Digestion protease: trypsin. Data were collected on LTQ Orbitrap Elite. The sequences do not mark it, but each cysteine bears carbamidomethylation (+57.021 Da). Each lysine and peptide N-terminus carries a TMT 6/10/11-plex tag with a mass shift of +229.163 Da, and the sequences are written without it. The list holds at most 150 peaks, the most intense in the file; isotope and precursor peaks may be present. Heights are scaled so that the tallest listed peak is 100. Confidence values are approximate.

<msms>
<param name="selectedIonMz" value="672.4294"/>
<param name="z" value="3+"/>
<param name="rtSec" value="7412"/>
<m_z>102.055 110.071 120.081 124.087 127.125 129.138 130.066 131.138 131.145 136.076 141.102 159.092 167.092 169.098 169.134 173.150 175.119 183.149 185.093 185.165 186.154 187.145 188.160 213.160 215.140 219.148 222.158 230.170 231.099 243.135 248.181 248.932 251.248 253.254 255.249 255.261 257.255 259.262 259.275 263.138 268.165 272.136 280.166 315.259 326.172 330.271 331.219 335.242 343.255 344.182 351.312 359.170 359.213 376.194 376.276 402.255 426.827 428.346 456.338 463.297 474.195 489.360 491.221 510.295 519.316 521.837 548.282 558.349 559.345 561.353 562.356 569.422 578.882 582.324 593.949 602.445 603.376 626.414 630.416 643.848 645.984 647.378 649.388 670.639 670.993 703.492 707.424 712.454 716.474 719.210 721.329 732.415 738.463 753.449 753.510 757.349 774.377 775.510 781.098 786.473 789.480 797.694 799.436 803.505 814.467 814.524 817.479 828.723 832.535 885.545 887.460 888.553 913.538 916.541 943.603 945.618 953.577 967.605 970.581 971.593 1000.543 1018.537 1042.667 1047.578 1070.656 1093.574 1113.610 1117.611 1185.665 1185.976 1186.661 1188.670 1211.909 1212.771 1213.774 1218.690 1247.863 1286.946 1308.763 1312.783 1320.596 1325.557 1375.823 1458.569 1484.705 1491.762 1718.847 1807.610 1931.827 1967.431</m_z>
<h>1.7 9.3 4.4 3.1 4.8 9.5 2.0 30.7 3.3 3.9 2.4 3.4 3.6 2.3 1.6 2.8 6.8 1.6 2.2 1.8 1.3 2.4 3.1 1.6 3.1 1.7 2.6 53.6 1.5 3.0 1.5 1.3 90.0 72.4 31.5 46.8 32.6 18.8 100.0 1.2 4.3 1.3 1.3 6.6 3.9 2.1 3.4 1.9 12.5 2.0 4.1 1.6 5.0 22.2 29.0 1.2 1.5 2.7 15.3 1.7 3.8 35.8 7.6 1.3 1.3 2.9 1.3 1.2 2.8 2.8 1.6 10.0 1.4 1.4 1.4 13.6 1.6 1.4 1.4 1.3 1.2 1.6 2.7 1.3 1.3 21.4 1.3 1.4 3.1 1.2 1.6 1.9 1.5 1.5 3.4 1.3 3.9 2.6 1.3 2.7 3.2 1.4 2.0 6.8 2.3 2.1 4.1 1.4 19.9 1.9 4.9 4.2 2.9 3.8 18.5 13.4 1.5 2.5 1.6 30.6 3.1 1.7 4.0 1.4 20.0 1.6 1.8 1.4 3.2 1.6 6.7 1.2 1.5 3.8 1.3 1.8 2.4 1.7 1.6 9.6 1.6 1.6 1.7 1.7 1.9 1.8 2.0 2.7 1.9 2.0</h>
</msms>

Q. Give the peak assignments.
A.
- Imm-E, 102.055
- reporter ion, 127.125
- reporter ion, 129.138
- reporter ion, 131.138
- reporter ion, 131.145
- cleaved tag, 230.170
- int PAV, 268.165
- int IET-H2O, 326.172
- a(1), 331.219
- int IET, 344.182
- b(1), 359.213
- y(1), 376.276
- b(3)++, 402.255
- y(2), 489.360
- int PAVIE, 510.295
- y(3), 602.445
- y(4), 703.492
- b(9)++, 707.424
- b(2), 716.474
- a(3), 775.510
- b(3)-NH3, 786.473
- b(3), 803.505
- y(5)-H2O, 814.524
- y(5), 832.535
- a(5), 943.603
- y(6), 945.618
- b(5)-H2O, 953.577
- b(5), 971.593
- a(6), 1042.667
- b(6), 1070.656
- y(9), 1212.771
- y(9) 13C, 1213.774
- b(8), 1312.783

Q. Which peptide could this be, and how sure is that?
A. EKSPAVIETILK
Confidence: almost certain, 99%
Not ruled out: none found